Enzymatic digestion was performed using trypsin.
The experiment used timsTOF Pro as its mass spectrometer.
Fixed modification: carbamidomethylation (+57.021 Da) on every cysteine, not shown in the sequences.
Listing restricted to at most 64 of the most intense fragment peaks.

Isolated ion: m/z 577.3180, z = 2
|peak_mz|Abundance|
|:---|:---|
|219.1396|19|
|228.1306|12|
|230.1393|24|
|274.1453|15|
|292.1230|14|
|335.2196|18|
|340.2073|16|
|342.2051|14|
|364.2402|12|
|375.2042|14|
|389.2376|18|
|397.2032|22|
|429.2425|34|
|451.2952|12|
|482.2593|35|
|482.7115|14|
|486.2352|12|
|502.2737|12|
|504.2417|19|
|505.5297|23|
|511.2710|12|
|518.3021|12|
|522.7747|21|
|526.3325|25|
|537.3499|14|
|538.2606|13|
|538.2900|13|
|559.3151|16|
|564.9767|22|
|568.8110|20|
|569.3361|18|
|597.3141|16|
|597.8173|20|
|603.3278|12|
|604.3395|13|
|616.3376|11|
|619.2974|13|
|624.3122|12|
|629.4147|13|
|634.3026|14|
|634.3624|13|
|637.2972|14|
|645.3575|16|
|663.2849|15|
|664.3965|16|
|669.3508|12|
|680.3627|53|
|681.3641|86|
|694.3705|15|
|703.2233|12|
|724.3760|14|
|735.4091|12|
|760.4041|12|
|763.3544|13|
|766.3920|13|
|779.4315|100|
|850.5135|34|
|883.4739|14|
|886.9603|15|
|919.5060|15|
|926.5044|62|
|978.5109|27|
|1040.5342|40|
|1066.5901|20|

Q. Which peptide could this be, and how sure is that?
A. LNFVYQIEK
Reliability: near certain, 99%

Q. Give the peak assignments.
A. 389.24 y3, 680.36 y5, 779.43 y6, 926.50 y7, 1040.53 y8, 228.13 b2, 375.20 b3, 568.81 precursor-NH3^2+

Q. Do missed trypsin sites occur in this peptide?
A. It has none.